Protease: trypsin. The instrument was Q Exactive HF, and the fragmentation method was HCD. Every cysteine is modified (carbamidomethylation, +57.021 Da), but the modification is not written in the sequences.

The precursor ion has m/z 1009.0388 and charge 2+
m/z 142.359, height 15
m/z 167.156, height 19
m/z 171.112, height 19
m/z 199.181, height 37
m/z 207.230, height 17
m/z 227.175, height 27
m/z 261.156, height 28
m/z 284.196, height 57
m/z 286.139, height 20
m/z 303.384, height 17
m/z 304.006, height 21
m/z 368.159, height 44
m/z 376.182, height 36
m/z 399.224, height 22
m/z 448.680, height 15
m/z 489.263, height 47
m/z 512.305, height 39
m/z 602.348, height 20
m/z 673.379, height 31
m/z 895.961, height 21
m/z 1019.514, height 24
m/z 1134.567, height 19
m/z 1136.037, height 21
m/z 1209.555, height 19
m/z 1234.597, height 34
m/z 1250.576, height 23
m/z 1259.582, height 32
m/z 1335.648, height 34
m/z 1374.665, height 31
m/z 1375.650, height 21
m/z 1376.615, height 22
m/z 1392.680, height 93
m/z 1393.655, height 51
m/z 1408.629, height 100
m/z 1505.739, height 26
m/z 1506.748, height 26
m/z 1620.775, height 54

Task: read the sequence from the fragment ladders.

Precursor m/z = 1009.0388, charge = 2+, neutral mass = 2016.063 Da.

In the y series, reading runs from the C-terminus and begins at water plus a proton (19.018):
y? 261.156: +242.138 = a gap consistent with E + L/I, or K + N
y? 376.182: +115.026 = D
y? 489.263: +113.081 = L/I
y? 602.348: +113.085 = L/I
y? 673.379: +71.031 = A
y? 1019.514: +346.135 = residues left unassigned
y? 1234.597: +215.083 = a gap consistent with N + T, or Q + S
y? 1335.648: +101.051 = T
y? 1392.680: +57.032 = G
y? 1620.775: +228.095 = a gap consistent with D + L/I, or E + V, or M + P, or N + N
End of the y ladder to MH+: 396.30 = residues left unassigned

From the N-terminus, the b series, with one proton (1.007) as its origin:
b2 227.175: +226.168 = a gap consistent with L/I + L/I
b3 284.196: +57.021 = G
b5 512.305: +228.109 = a gap consistent with D + L/I, or E + V, or M + P

Joining the ladders at b 284.196 and y 1620.775: 113.11 = L/I
Joining the ladders at b 512.305 and y 1620.775: 115.00 = D
Joining the ladders at b 512.305 and y 1392.680: 113.09 = L/I

The steps fix [gap 226.168]GLDLGT[gap 215.083][gap 346.135]ALLD[gap 242.138], where a mass stands for residues that they leave open. L is written for L/I.

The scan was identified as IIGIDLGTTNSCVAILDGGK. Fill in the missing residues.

II accounts for the 226.168 gap (calc. 226.168).
TN accounts for the 215.083 gap (calc. 215.091).
SC[Carbamidomethyl]V accounts for the 346.135 gap (calc. 346.131).
GGK accounts for the 242.138 gap (calc. 242.138).
Total: 2016.056 Da calculated, 2016.063 Da from the precursor.

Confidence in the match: 99%
Peak identities: {"171.112": "internal IG", "199.181": "a2", "227.175": "b2", "261.156": "y3", "284.196": "b3", "286.139": "internal GID", "376.182": "y4", "399.224": "internal IGID", "489.263": "y5", "512.305": "b5", "602.348": "y6", "673.379": "y7", "895.961": "y18^2", "1019.514": "y10", "1234.597": "y12", "1335.648": "y13", "1374.665": "y14-H2O", "1375.650": "y14-NH3", "1392.680": "y14", "1505.739": "y15", "1506.748": "y15 M+1", "1620.775": "y16"}